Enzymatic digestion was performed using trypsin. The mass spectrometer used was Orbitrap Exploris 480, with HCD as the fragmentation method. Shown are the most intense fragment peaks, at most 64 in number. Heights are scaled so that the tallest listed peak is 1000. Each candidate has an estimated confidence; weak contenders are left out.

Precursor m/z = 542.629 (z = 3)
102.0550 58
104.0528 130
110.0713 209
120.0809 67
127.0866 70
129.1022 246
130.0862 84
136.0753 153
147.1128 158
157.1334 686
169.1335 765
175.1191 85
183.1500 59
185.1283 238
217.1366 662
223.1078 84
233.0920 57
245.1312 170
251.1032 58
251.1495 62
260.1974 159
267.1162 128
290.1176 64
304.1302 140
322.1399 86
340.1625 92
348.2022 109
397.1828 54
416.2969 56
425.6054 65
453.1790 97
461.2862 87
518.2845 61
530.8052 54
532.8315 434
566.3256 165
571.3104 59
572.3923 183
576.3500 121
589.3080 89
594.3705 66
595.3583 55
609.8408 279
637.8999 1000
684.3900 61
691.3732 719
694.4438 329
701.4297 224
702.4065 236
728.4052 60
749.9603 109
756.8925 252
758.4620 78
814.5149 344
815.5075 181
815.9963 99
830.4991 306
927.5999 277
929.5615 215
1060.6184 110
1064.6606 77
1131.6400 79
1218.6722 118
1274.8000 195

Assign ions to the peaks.
147.1128 = y1 +K, 260.1974 = y2 +L, 518.2845 = y4 +EE, 702.4065 = y6 +LA, 830.4991 = y7 +K, 929.5615 = y8 +V, 1060.6184 = y9 +M, 530.8052 = y9++, 1131.6400 = y10 +A, 566.3256 = y10++, 1218.6722 = y11 +S, 609.8408 = y11++, 691.3732 = y12++ +Y, 756.8925 = y13++ +M, 245.1312 = b2 +LM, 129.1022 = y1-H2O, 130.0862 = y1-NH3, 571.3104 = y5-H2O, 684.3900 = y6-H2O, 217.1366 = a2, 290.1176 = internal SAM, 304.1302 = internal YSA-H2O, 322.1399 = internal YSA, 453.1790 = internal MYSA, 102.0550 = immonium E, 104.0528 = immonium M, 136.0753 = immonium Y

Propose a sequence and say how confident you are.
LMYSAMVKLAEELK 0.99
Probably mixed in: ALSDGPNQIPLHLLEGVLKR/4 at m/z 543.32, with 175.1191 = y1, 185.1283 = b2, 416.2969 = y3, 701.4297 = y6, 814.5149 = y7, 927.5999 = y8, 1064.6606 = y9, 1274.8000 = y11